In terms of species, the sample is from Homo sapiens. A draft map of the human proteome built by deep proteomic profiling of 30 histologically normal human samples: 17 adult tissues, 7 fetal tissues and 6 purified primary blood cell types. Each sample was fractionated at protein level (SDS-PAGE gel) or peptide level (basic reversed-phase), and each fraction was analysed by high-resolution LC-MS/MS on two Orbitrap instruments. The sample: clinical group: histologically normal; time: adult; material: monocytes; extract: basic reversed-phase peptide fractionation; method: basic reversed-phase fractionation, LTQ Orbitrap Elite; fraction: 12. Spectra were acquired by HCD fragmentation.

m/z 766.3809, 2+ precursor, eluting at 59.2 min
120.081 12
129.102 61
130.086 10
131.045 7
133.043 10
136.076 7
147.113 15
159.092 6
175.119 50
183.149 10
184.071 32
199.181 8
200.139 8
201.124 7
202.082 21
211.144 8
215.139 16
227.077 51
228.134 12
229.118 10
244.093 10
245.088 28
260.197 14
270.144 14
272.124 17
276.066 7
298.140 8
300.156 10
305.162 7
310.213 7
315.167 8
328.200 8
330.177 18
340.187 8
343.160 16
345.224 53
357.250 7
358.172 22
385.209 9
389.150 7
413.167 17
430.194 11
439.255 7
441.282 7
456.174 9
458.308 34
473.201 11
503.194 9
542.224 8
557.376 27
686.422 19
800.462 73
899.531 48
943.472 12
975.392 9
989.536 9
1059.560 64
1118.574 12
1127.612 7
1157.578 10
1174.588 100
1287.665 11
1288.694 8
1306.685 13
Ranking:
1) (carb)-SNLDC(cam)VNEVIGIR [99%]
Modified residues: carbamylation on the N-terminus and carbamidomethylation on C5
Mass error: +0.8 ppm
Backbone bonds with an ion: 11 of 12
Order not fixed by the main ion series: G11-I12
Identified fragments: 175.119 y1+, 345.224 y3+, 458.308 y4+, 557.376 y5+, 686.422 y6+, 800.462 y7+, 899.531 y8+, 1059.560 y9+, 1174.588 y10+, 1287.665 y11+, 131.045 b1+, 245.088 b2+, 358.172 b3+, 473.201 b4+, 975.392 b8+, 328.200 y3-NH3+, 441.282 y4-NH3+, 227.077 b2-H2O+, 456.174 b4-NH3+, 330.177 a3+, 200.139 internal-NL-CO, 201.124 internal-LD-CO, 228.134 internal-NL, 229.118 internal-LD, 244.093 internal-NE, 276.066 internal-DC(cam), 343.160 internal-NLD, 389.150 internal-LDC(cam), 503.194 internal-NLDC(cam), 133.043 imm(C(cam))